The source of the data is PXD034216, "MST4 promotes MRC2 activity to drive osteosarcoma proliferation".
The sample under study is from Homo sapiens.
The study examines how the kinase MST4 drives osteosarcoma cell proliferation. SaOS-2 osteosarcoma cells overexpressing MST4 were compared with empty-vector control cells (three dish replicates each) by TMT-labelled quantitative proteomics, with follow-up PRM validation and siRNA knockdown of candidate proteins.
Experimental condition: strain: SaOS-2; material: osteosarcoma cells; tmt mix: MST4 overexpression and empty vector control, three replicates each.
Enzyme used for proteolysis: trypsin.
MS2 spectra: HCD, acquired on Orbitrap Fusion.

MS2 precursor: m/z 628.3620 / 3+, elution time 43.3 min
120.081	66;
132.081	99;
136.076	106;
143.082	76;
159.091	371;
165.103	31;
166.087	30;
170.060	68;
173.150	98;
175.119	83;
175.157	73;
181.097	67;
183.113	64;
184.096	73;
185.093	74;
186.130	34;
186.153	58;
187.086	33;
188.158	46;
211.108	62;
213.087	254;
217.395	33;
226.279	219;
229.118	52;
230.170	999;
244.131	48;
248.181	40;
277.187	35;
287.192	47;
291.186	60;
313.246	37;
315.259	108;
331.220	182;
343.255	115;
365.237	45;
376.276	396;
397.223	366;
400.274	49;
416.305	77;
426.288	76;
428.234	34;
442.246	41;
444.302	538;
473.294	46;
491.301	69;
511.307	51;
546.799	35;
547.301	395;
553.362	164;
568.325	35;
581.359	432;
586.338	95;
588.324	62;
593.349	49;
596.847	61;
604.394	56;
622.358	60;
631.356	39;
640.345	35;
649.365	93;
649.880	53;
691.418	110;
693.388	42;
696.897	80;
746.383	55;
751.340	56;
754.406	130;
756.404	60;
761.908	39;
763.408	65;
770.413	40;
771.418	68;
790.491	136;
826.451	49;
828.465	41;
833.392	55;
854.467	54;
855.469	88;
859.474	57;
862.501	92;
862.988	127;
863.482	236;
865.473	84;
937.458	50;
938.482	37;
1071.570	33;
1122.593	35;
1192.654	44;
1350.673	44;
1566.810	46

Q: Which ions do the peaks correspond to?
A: 376.276 = y1, 491.301 = y2, 604.394 = y3, 691.418 = y4, 790.491 = y5, 593.349 = b3, 756.404 = b4, 855.469 = b5, 547.301 = b7²⁺, 1192.654 = b8, 640.345 = b9²⁺, 696.897 = b10²⁺, 754.406 = b11²⁺, 473.294 = y2-H2O, 622.358 = prec-H2O³⁺, 136.076 = immonium Y, 230.170 = intact tag

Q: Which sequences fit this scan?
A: [TMT6plex]-SYIYVHTVSLDK[TMT6plex]
Reliability: secure, 99%

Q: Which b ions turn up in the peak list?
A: b3, b4, b5, b7, b8, b9, b10 and b11.

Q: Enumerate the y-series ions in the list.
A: y1, y2, y3, y4 and y5.

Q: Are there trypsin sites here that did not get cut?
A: No missed cleavages.